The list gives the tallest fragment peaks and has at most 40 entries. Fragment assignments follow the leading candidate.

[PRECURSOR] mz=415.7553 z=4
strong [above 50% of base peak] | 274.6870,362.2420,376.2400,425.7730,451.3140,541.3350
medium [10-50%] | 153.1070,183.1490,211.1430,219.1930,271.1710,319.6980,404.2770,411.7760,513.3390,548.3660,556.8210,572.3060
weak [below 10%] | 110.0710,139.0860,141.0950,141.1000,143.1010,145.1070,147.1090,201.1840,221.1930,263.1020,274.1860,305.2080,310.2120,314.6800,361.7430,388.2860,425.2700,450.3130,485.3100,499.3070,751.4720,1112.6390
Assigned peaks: y1 (451.3140); y2 (548.3660); y2²⁺ (274.6870); b1 (404.2770); b2 (541.3350); b2²⁺ (271.1710); b3²⁺ (319.6980); b4 (751.4720); b4²⁺ (376.2400); b5²⁺ (425.7730); b6²⁺ (499.3070); b7 (1112.6390); b7²⁺ (556.8210); a2 (513.3390); int(PI-CO) (183.1490); int(PI) (211.1430); int(FD) (263.1020); int(PIV) (310.2120); int(PIVFD) (572.3060); Imm-H (110.0710); intact tag (305.2080)
Sequence: [+304.2054]-VHPIVFDPK[+304.2054] (prob. 0.99)
Mods: an iTRAQ 8-plex tag on the N-terminus and an iTRAQ 8-plex tag on K9 | Monoisotopic mass: 1658.9969 Da | Backbone bonds with an ion: 8 of 8 | Taxon: Phaeodactylum tricornutum | Measured neutral mass: 1658.992 Da

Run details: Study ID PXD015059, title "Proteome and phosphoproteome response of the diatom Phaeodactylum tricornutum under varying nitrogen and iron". Sample origin: Phaeodactylum tricornutum. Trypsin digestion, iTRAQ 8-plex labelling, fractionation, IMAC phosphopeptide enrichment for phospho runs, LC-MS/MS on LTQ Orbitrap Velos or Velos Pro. Sample conditions: material: cells. The digestion used trypsin. What were the spectra measured on? LTQ Orbitrap Velos.